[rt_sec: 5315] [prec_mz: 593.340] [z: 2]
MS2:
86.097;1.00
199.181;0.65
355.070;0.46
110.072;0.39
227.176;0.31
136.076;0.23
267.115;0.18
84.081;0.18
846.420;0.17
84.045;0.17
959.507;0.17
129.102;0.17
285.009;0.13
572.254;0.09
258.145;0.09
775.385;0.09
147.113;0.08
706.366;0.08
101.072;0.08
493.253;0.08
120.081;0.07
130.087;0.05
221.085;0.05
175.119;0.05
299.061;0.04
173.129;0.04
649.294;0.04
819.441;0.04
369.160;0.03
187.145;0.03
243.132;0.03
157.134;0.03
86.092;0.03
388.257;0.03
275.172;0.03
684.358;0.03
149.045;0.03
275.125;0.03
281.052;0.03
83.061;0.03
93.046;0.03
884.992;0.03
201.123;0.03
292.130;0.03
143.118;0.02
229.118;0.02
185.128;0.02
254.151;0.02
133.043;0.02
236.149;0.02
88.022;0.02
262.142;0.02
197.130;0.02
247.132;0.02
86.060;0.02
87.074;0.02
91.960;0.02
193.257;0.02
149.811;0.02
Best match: IIIAEEEIQK
Estimated probability: 65%
Also possible: IIIAEEELQK, probability 35%
I/L variants: identical fragment masses.
Fragment assignments for the leading candidate: 86.10 -> L/I immonium, 199.18 -> a2, 227.18 -> b2, 84.08 -> K-NH3 immonium, 846.42 -> y7, 84.05 -> E-H2O immonium, 959.51 -> y8, 129.10 -> y1-H2O, 258.15 -> y2-NH3, 775.39 -> y6, 147.11 -> y1, 101.07 -> Q immonium, 130.09 -> y1-NH3, 243.13 -> internal EI, 157.13 -> internal IA-CO, 388.26 -> y3, 275.17 -> y2, 185.13 -> internal IA

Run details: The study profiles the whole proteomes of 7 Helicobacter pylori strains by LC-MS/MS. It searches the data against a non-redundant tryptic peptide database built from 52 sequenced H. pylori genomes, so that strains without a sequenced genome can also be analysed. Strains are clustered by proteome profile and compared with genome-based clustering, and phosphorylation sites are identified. Conditions of this sample: organism: Helicobacter pylori. The digesting enzyme was trypsin.